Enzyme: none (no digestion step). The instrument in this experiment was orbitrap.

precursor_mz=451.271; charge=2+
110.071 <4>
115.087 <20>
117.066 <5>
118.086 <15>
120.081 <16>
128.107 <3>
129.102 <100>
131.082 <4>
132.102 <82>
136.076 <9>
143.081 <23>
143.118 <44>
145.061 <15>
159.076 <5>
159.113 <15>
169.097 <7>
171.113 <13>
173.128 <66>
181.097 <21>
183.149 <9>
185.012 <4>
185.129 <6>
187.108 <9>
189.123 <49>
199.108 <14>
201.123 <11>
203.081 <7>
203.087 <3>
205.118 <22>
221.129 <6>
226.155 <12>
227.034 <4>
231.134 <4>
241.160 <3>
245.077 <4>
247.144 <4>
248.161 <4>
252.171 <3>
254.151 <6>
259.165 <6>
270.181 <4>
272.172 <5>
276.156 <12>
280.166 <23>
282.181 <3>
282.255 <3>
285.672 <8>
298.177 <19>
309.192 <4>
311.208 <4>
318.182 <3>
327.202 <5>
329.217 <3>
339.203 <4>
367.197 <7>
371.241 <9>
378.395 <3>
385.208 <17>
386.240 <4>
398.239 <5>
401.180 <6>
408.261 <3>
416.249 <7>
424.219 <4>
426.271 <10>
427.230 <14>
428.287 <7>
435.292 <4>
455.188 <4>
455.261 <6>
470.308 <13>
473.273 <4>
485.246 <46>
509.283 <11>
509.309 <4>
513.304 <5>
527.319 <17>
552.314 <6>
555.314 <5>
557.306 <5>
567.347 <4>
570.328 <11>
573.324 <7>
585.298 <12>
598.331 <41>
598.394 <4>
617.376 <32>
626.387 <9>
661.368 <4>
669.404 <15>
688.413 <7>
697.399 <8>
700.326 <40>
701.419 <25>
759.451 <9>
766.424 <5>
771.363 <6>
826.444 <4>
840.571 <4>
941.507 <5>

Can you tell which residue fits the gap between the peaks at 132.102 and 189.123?
The step is 57.021; glycine (G) has residue mass 57.021 and matches it.

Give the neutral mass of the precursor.
The m/z less the proton mass (1.00728), all multiplied by 2, is 900.527 Da.

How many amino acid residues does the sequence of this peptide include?
Residue count: 9.

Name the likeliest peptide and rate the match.
SLKPTVSGL (confidence 99%)

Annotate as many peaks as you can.
132.102 y1; 173.128 a2; 189.123 y2; 701.419 y7; 280.166 internal-PTV-H2O; 298.177 internal-PTV; 385.208 internal-PTVS; 527.319 b5; 171.113 y2-H2O; 276.156 y3; 201.123 b2; 426.271 b4; 626.387 b6; 573.324 y6; 555.314 y6-H2O; 327.202 internal-KPT; 598.394 a6; 309.192 internal-KPT-H2O; 311.208 b3-H2O; 509.309 b5-H2O; 329.217 b3; 408.261 b4-H2O

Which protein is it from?
Cytochrome P450 2S1 (CYP2S1, Q96SQ9), residues 473 to 481.

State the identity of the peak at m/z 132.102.
m/z 132.102 is assigned as y1, that is, the last residue (L), charge 1+.